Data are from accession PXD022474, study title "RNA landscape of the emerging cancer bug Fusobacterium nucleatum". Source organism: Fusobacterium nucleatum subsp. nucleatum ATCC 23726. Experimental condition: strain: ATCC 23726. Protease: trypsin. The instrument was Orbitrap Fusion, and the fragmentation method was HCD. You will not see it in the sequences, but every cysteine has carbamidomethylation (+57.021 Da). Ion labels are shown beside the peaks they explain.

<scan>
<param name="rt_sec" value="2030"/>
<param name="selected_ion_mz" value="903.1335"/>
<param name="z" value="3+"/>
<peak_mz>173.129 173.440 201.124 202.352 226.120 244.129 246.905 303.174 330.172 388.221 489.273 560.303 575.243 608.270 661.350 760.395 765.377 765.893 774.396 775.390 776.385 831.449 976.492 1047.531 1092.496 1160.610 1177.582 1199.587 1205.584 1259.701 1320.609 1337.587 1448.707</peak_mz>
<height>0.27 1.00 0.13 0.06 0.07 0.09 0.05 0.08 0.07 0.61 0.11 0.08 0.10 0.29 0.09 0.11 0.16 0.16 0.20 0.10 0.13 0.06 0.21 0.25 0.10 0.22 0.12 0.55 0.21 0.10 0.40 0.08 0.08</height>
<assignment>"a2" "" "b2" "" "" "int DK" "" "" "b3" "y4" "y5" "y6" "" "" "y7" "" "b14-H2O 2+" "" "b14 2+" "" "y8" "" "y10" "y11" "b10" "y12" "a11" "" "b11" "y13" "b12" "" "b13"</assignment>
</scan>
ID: SIEAGDRDFTLDKVLASLDTATPGSK
Probability: 99%
Theoretical neutral mass: 2706.3712 Da; Precursor mass error: +2.8 ppm; Source protein: Uncharacterized protein (HMPREF0397_1289, D5RDK4); Protein positions: 90-115; Observed mass: 2706.379 Da; Stretches of unproven order: S1-I2, A4-T10, S17-L18, P23-K26